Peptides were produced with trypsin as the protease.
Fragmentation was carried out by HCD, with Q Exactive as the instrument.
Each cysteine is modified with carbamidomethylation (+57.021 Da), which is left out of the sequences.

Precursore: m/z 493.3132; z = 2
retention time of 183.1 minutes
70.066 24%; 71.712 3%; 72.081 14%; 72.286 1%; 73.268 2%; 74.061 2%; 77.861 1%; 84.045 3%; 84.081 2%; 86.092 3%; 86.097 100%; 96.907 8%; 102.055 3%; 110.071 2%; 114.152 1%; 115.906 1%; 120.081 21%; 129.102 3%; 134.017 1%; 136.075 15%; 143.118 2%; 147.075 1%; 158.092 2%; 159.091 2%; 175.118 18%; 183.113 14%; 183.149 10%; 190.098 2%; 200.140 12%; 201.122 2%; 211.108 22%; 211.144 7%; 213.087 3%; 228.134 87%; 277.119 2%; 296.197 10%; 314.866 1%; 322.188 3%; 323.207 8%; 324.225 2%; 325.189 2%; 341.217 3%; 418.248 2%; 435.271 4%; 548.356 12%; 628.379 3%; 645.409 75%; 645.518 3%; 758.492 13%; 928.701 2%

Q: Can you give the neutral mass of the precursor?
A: Take the m/z, subtract 1.00728, multiply what remains by 2, and you get 984.612 Da.

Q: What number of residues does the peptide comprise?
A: 8 residues long.

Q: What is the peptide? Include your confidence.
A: LNLPLLFR
Reliability: 0.99

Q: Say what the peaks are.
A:
- Imm-P, 70.066
- Imm-L/I, 86.097
- Imm-F, 120.081
- y1-NH3, 158.092
- y1, 175.118
- internal-LP-CO, 183.149
- a2, 200.140
- b2-NH3, 211.108
- internal-LP, 211.144
- b2, 228.134
- y2, 322.188
- y5^2, 323.207
- internal-NLP, 325.189
- b3, 341.217
- y3-NH3, 418.248
- y3, 435.271
- y4, 548.356
- y5-NH3, 628.379
- y5, 645.409
- y6, 758.492

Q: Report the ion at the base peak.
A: The ion Imm-L/I accounts for m/z 86.097: the immonium ion of leucine or isoleucine.